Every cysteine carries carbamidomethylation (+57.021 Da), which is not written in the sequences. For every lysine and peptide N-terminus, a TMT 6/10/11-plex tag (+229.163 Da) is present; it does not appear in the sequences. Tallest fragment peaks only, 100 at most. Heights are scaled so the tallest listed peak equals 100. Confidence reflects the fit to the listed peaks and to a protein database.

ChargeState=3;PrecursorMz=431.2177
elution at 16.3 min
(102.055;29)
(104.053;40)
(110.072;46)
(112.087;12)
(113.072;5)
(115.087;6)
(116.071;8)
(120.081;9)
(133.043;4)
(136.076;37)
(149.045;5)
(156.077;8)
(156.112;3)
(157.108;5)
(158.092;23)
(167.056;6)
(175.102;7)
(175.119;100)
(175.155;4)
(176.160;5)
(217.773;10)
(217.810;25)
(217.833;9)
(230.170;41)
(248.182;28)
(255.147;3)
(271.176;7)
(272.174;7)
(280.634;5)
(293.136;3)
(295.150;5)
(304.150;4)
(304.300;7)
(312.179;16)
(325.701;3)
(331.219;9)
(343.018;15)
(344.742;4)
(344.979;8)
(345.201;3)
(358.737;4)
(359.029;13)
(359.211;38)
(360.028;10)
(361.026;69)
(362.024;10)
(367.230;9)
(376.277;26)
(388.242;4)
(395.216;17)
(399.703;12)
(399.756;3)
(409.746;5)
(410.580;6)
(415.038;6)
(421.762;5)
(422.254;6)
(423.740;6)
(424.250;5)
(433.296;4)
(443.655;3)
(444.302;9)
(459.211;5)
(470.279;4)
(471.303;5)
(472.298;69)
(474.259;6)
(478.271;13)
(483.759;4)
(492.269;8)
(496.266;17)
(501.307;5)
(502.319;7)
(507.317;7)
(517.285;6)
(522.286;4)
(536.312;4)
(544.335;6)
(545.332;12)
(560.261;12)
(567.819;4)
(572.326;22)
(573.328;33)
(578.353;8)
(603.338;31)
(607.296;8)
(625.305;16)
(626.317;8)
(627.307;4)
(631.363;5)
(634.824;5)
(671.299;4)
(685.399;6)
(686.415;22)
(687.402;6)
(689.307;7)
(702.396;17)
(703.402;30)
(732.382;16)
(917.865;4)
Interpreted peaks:
y1	175.119
y2	312.179
y3	459.211
y4	560.261
y4^2+	280.634
y5	689.307
b1	359.211
b2	472.298
b3	603.338
b4	732.382
y1-18	157.108
y1-17	158.092
y2-17	295.150
y3-64	395.216
y4-64	496.266
y5-64	625.305
y5-18	671.299
a1	331.219
a2	444.302
imm. E	102.055
imm. M	104.053
imm. H	110.072
imm. R-17	112.087
whole tag	230.170
Top hit: ELMETM[Oxidation]HR
Confidence: confident
Formula: C50[13C]4H91N14[15N]O17S2; Calculated mass: 1290.6263 Da; Mass error: +3.8 ppm; Share of listed intensity explained: 44%; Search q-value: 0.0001; Order not shown by the fragments: none

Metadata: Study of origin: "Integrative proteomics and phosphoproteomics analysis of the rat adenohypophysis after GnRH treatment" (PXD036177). In terms of species, the sample is from Rattus norvegicus. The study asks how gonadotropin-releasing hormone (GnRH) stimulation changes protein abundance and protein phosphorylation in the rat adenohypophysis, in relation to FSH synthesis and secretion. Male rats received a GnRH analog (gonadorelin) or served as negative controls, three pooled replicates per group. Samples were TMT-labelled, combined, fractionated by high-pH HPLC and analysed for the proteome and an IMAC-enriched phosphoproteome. Sample details: material: adenohypophysis; multiplexed conditions: negative control and GnRH (gonadorelin) treated. Proteolytic enzyme: trypsin. Instrument and fragmentation method: Q Exactive HF, HCD.